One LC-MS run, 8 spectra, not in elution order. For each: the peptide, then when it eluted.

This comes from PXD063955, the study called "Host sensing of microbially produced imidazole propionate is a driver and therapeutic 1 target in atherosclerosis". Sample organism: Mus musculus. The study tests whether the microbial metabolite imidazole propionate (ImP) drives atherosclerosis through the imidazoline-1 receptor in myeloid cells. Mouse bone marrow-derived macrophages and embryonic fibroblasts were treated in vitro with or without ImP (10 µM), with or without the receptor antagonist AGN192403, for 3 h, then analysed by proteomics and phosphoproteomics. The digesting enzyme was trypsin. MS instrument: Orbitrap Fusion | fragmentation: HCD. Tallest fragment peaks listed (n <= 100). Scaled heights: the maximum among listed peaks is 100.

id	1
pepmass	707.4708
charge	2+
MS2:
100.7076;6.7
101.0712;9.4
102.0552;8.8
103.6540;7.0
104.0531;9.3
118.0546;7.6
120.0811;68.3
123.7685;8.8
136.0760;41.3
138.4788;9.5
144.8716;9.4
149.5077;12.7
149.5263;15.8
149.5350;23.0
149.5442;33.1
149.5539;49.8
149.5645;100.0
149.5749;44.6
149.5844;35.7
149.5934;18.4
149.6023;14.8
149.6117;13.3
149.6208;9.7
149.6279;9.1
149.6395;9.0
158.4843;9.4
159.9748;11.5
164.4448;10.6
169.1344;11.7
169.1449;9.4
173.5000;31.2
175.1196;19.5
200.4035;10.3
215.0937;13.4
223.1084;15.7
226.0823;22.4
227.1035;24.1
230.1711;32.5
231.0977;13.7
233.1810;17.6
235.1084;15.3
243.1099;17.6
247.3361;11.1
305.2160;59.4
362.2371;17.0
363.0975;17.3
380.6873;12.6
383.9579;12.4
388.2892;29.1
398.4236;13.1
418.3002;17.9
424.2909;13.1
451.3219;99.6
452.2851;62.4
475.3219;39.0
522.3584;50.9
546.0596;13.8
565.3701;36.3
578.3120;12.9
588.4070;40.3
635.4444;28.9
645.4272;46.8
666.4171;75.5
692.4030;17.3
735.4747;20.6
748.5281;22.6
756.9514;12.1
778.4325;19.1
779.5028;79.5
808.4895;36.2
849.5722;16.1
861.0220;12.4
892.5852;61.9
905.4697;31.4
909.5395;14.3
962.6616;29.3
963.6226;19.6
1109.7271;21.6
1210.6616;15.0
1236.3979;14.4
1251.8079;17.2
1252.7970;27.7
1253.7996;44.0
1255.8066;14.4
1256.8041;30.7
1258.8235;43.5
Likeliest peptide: [TMTpro]-FLTLLAK[TMTpro]
Confidence in the match: high, 99%
Other candidates: none in contention
Annotated peaks:
- 451.3219: y1
- 779.5028: b4
- 666.4171: b3
- 120.0811: Imm-F
- 452.2851: b1
- 892.5852: b5
- 305.2160: whole tag
- 522.3584: y2
- 565.3701: b2
- 962.6616: y6
- 635.4444: y3
- 748.5281: y4
- 963.6226: b6
- 849.5722: y5
- 424.2909: a1
Eluted at 281.9 min

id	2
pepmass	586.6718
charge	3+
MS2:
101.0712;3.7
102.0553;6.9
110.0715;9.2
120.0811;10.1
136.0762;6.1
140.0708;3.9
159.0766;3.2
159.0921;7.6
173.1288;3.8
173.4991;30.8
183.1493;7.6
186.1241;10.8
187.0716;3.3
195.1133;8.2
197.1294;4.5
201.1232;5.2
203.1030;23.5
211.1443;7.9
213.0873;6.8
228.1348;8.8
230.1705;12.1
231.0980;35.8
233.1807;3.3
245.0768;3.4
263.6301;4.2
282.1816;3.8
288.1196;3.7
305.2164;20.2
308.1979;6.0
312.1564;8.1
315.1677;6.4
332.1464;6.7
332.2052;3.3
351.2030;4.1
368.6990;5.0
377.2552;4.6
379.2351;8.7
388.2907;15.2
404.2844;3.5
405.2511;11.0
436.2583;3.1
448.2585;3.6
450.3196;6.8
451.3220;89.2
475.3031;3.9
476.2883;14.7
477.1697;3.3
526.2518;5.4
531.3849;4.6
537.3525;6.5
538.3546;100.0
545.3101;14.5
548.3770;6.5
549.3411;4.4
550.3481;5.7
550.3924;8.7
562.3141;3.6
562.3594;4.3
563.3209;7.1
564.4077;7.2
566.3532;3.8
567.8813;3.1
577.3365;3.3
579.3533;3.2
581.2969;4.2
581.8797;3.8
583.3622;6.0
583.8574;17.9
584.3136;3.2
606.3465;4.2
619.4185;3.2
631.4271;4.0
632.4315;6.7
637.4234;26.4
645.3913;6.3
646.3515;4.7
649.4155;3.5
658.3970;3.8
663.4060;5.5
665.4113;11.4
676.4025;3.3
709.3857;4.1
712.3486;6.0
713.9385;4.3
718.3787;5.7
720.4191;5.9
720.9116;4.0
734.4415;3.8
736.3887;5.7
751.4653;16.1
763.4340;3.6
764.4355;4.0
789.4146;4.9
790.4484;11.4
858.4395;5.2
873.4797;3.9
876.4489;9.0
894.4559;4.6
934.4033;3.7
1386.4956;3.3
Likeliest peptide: TETPPPLASLNVSK[TMTpro]
Confidence in the match: high, 99%
Other candidates: none in contention
Annotated peaks:
- 538.3546: y2
- 451.3220: y1
- 231.0980: b2
- 637.4234: y3
- 203.1030: a2
- 305.2164: whole tag
- 751.4653: y4
- 476.2883: internal-PPPLA
- 665.4113: y10++
- 405.2511: internal-PPPL
- 876.4489: b9-H2O
- 228.1348: internal-LN
- 379.2351: internal-PPLA
- 195.1133: internal-PP
- 211.1443: internal-PL
- 183.1493: internal-PL-CO
- 563.3209: internal-PPPLAS
- 102.0553: Imm-E
- 213.0873: b2-H2O
- 332.1464: b3
- 315.1677: internal-SLN
- 308.1979: internal-PPL
- 736.3887: b7
- 718.3787: b7-H2O
- 526.2518: b5
- 201.1232: internal-SL
- 789.4146: b8-H2O
- 894.4559: b9
- 713.9385: y11++
- 734.4415: y4-NH3
- 282.1816: internal-PLA
- 173.1288: internal-SL-CO
- 159.0766: internal-AS
- 619.4185: y3-H2O
- 579.3533: internal-PPLASL
Eluted at 158.2 min

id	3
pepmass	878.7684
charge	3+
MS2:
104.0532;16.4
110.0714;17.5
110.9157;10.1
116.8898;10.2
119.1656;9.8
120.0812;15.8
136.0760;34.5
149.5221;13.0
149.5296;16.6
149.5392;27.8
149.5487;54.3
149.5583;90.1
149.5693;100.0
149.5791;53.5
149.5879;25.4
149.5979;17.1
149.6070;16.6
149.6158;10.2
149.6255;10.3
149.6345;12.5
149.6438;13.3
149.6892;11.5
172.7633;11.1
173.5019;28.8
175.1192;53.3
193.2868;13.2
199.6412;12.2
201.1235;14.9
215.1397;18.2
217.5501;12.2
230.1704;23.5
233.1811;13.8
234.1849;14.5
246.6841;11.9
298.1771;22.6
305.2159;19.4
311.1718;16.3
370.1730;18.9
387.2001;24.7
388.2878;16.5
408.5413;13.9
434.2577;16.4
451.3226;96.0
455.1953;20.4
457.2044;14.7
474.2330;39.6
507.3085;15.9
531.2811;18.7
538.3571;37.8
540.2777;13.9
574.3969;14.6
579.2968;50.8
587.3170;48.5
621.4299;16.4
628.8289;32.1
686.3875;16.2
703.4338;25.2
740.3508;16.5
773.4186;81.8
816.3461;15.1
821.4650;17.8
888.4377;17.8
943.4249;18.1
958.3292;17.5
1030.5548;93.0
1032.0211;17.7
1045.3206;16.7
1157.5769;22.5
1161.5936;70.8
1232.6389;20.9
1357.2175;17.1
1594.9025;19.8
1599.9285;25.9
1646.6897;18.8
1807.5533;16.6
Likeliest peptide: ITTQSPLNQSSMNAMGSLSVLSPDR
Confidence in the match: high, 99%
Other candidates: none in contention
Annotated peaks:
- 1030.5548: y10
- 773.4186: y7
- 1161.5936: y11
- 175.1192: y1
- 587.3170: y5
- 474.2330: y4
- 387.2001: y3
- 298.1771: b3-H2O
- 1157.5769: b11
- 1232.6389: y12
- 370.1730: y3-NH3
- 531.2811: b5
- 215.1397: b2
- 104.0532: Imm-M
- 686.3875: y6
- 457.2044: y4-NH3
- 540.2777: internal-PLNQS
Eluted at 232.9 min

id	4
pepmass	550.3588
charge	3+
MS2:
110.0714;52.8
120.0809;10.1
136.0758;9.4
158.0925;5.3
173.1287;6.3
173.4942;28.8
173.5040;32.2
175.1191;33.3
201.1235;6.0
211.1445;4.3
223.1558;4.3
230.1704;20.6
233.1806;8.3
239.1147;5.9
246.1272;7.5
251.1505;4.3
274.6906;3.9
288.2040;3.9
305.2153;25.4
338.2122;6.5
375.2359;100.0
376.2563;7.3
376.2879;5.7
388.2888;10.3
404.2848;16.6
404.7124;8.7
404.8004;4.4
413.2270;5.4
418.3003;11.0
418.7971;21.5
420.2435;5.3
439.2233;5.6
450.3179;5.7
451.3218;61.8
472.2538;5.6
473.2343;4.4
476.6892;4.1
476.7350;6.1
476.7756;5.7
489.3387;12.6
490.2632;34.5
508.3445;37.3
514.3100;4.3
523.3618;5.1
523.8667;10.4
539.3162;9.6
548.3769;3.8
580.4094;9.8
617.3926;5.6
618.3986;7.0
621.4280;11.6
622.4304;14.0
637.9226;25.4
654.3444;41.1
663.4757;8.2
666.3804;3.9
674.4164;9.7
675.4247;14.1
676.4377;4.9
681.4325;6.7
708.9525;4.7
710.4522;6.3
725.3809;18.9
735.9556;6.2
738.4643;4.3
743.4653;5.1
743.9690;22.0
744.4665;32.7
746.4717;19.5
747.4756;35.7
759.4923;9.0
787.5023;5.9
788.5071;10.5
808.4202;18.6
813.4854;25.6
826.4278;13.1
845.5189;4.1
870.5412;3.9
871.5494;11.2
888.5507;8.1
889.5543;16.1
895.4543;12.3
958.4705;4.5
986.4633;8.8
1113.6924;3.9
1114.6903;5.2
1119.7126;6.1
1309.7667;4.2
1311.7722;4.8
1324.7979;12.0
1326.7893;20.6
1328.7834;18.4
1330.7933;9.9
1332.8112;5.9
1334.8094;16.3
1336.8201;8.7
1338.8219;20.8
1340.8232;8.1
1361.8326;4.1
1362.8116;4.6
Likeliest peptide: [TMTpro]-VK[TMTpro]PLLN[Deamidated]SIR
Confidence in the match: high, 99%
Other candidates: none in contention
Annotated peaks:
- 375.2359: y3
- 490.2632: y4
- 175.1191: y1
- 813.4854: y7
- 637.9226: b6++
- 305.2153: whole tag
- 418.7971: b2++
- 404.2848: b1
- 523.8667: b4++
- 580.4094: b5++
- 681.4325: b7++
- 376.2879: a1
- 472.2538: y4-H2O
- 158.0925: y1-NH3
- 473.2343: y4-NH3
- 288.2040: y2
Eluted at 141.0 min

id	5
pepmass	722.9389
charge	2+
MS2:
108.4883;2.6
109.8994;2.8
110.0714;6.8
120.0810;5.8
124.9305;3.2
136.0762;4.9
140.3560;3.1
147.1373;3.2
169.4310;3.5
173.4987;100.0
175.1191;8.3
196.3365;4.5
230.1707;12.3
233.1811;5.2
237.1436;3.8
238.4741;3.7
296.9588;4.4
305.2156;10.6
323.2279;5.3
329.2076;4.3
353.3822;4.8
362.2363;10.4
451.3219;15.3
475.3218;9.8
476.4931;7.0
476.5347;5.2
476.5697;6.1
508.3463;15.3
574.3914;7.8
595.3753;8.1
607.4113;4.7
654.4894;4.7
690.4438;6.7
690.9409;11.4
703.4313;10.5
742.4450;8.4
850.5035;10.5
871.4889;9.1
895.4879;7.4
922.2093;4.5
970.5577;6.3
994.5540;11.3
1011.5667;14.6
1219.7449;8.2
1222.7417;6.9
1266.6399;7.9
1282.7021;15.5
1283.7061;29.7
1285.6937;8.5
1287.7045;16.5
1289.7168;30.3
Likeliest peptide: [TMTpro]-GIVEFSGK[TMTpro]
Confidence in the match: high, 99%
Other candidates: none in contention
Annotated peaks:
- 508.3463: y2
- 451.3219: y1
- 994.5540: b7
- 305.2156: whole tag
- 850.5035: b5
- 703.4313: b4
- 362.2363: b1
- 475.3218: b2
- 871.4889: y5
- 742.4450: y4
- 595.3753: y3
- 574.3914: b3
- 970.5577: y6
- 120.0810: Imm-F
Eluted at 145.0 min

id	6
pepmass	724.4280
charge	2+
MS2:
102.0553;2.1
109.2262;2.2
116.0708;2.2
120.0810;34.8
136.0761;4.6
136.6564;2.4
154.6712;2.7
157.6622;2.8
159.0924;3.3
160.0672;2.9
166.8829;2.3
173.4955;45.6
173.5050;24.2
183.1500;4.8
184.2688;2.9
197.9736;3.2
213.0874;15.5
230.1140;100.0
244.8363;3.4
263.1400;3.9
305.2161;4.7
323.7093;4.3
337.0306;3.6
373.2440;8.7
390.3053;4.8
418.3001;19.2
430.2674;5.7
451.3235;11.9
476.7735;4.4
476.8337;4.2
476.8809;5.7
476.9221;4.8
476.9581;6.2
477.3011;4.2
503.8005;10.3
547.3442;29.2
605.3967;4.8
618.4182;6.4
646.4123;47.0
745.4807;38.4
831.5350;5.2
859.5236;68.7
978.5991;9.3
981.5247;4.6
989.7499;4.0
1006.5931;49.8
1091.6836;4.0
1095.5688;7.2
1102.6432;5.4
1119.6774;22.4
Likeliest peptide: [TMTpro]-IEVVNFLVPN
Confidence in the match: high, 99%
Other candidates: none in contention
Annotated peaks:
- 230.1140: y2
- 859.5236: b5
- 1006.5931: b6
- 646.4123: b3
- 745.4807: b4
- 120.0810: Imm-F
- 547.3442: b2
- 1119.6774: b7
- 418.3001: b1
- 213.0874: y2-NH3
- 978.5991: a6
- 618.4182: a3
- 1102.6432: b7-NH3
- 831.5350: a5
- 390.3053: a1
- 305.2161: whole tag
- 1091.6836: a7
- 102.0553: Imm-E
Eluted at 336.9 min

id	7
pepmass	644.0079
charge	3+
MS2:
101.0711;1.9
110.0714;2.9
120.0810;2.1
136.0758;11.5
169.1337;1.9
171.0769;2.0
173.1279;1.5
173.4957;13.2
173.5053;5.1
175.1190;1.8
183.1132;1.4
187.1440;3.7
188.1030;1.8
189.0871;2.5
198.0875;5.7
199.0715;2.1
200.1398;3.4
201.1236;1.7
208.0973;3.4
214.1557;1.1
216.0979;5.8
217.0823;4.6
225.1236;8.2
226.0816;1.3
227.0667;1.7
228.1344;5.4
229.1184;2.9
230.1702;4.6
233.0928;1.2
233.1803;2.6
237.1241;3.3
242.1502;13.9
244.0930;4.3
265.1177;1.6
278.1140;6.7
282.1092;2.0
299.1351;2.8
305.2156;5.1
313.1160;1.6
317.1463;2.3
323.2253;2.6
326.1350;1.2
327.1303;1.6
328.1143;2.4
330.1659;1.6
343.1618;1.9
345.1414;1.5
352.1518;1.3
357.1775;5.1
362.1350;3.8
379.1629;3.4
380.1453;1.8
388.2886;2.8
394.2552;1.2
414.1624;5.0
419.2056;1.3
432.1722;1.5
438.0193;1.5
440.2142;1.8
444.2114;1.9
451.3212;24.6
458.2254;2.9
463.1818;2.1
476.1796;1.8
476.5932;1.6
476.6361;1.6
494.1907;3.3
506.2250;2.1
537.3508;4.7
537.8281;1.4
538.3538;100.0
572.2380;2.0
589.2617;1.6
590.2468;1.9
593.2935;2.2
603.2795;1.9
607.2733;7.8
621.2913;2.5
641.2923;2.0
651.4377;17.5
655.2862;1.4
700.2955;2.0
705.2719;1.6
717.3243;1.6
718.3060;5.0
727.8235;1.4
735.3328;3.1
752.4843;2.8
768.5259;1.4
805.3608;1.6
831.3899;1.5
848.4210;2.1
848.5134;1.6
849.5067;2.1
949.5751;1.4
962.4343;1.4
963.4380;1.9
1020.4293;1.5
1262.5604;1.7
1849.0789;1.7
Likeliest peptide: LQDTYNLDTNTISK[TMTpro]
Confidence in the match: high, 99%
Other candidates: none in contention
Annotated peaks:
- 538.3538: y2
- 451.3212: y1
- 651.4377: y3
- 242.1502: b2
- 136.0758: Imm-Y
- 225.1236: b2-NH3
- 278.1140: internal-YN
- 216.0979: internal-TN
- 198.0875: internal-TN-H2O
- 228.1344: internal-NL
- 305.2156: whole tag
- 357.1775: b3
- 718.3060: b6-NH3
- 217.0823: internal-DT
- 244.0930: internal-QD
- 362.1350: internal-DTY-H2O
- 379.1629: internal-TYN
- 200.1398: internal-NL-CO
- 237.1241: internal-TY-CO
- 494.1907: internal-DTYN
- 735.3328: b6
- 458.2254: b4
- 229.1184: internal-LD
- 299.1351: internal-TNT-H2O
- 752.4843: y4
- 189.0871: internal-DT-CO
- 621.2913: b5
- 317.1463: internal-TNT
- 593.2935: a5
- 849.5067: y5-NH3
- 199.0715: internal-DT-H2O
- 506.2250: internal-YNLD
- 848.4210: b7
- 444.2114: internal-NLDT
- 101.0711: Imm-Q
- 963.4380: b8
- 603.2795: b5-H2O
- 343.1618: internal-NLD
- 440.2142: b4-H2O
- 380.1453: internal-DTY
- 188.1030: internal-TN-CO
- 1262.5604: b11-NH3
- 201.1236: internal-IS
- 327.1303: internal-QDT-H2O
- 330.1659: internal-LDT
- 265.1177: internal-TY
- 848.5134: y5-H2O
- 717.3243: b6-H2O
- 831.3899: b7-NH3
- 432.1722: internal-DTNT
- 173.1279: internal-IS-CO
- 345.1414: internal-QDT
- 183.1132: internal-IS-H2O
- 949.5751: y6-H2O
- 214.1557: a2
Eluted at 124.4 min

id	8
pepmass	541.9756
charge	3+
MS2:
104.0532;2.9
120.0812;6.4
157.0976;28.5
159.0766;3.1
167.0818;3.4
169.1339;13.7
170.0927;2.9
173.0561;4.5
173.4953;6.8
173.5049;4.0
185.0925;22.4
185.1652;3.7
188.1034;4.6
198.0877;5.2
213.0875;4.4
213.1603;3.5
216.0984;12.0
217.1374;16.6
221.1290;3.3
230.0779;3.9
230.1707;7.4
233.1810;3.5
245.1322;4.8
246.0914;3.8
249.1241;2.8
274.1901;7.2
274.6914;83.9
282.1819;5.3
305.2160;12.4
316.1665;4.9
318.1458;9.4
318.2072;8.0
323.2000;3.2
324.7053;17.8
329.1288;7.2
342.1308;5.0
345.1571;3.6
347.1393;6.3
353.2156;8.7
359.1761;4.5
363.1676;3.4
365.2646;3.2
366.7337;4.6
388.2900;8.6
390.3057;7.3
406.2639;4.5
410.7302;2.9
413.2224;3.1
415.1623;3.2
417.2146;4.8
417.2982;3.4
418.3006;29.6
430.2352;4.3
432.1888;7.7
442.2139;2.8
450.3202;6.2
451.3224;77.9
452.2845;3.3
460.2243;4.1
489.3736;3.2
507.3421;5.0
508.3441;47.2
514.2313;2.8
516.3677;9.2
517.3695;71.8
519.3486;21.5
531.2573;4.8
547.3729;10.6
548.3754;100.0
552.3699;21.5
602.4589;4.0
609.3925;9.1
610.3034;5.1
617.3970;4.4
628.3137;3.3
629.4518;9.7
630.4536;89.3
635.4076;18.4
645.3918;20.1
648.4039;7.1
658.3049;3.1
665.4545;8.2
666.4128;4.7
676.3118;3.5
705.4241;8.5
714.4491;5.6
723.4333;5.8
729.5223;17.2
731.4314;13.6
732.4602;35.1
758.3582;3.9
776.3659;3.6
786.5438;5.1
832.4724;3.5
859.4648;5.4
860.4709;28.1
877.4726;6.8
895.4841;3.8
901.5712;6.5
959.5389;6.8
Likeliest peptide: IMNTFSVVPSPK[TMTpro]
Confidence in the match: high, 99%
Other candidates: none in contention
Annotated peaks:
- 548.3754: y2
- 274.6914: y2++
- 451.3224: y1
- 732.4602: y4
- 635.4076: y3
- 217.1374: a2
- 305.2160: whole tag
- 318.2072: y3++
- 329.1288: internal-MNT-H2O
- 120.0812: Imm-F
- 347.1393: internal-MNT
- 714.4491: y4-H2O
- 245.1322: b2
- 366.7337: y4++
- 359.1761: b3
- 617.3970: y3-H2O
- 460.2243: b4
- 345.1571: internal-NTF-H2O
- 776.3659: b7-NH3
- 676.3118: b6-H2O
- 363.1676: internal-NTF
- 104.0532: Imm-M
- 442.2139: b4-H2O
Eluted at 167.6 min